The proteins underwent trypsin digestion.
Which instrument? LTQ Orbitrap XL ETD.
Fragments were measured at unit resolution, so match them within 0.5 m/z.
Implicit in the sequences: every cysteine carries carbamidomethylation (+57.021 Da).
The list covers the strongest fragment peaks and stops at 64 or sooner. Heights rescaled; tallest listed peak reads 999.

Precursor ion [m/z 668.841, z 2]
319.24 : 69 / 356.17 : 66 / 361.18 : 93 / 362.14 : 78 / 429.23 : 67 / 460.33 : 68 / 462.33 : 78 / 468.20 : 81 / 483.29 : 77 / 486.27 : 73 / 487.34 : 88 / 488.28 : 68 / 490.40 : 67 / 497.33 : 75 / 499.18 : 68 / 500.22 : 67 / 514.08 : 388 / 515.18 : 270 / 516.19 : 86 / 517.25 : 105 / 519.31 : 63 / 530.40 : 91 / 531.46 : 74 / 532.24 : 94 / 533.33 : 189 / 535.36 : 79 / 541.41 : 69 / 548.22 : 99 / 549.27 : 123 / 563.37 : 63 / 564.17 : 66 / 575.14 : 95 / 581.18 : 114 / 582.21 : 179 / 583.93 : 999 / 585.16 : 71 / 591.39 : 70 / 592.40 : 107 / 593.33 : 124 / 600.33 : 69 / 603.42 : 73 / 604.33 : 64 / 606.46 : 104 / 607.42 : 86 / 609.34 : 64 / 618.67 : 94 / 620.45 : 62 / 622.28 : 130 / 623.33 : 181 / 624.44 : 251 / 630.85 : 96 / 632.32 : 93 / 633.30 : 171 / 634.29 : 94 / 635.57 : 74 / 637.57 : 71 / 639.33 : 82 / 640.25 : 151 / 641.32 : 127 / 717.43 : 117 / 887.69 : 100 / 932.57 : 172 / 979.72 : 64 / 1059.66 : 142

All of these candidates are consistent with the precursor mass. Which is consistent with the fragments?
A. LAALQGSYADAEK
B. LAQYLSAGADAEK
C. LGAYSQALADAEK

Answer: C
Matching the b and y ions to the spectrum gives 5 for A, 2 for B and 7 for C.

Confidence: near certain
Peaks accounted for:
583.93: y11++
533.33: y5+
932.57: y9+
717.43: y7+
462.33: y4+
620.45: b6+